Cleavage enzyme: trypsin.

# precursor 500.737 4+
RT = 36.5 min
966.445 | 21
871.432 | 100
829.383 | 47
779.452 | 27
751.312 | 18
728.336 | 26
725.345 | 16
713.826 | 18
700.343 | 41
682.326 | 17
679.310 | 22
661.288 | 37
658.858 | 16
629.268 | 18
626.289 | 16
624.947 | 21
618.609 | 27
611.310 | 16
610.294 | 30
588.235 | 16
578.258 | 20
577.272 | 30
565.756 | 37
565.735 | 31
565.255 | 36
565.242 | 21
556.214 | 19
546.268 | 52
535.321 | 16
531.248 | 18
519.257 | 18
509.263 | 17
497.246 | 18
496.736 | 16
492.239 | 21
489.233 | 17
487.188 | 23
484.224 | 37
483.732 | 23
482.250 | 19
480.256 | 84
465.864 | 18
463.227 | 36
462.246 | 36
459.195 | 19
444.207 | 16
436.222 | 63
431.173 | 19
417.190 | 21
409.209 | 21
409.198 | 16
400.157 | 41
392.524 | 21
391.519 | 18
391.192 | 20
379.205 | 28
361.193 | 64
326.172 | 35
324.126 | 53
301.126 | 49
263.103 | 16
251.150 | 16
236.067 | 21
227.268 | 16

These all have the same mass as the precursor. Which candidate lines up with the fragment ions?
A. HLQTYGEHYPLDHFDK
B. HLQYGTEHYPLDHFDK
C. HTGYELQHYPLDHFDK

Option A. Counting the matched b and y ions gives 17 for A, 15 for B and 14 for C.

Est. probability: 99%
Matched peaks: 409.209 y3 | 546.268 y4 | 661.288 y5 | 871.432 y7 | 436.222 y7²⁺ | 391.192 y9³⁺ | 679.310 y11²⁺ | 251.150 b2 | 379.205 b3 | 480.256 b4 | 700.343 b6 | 829.383 b7 | 966.445 b8 | 483.732 b8²⁺ | 565.255 b9²⁺ | 531.248 b13³⁺ | 618.609 b15³⁺ | 577.272 y9-H2O²⁺ | 361.193 b3-H2O | 462.246 b4-H2O | 463.227 b4-NH3 | 626.289 b5-NH3 | 682.326 b6-H2O | 263.103 internal-FD | 326.172 internal-PLD | 489.233 internal-YPLD | 565.756 b9²⁺ iso1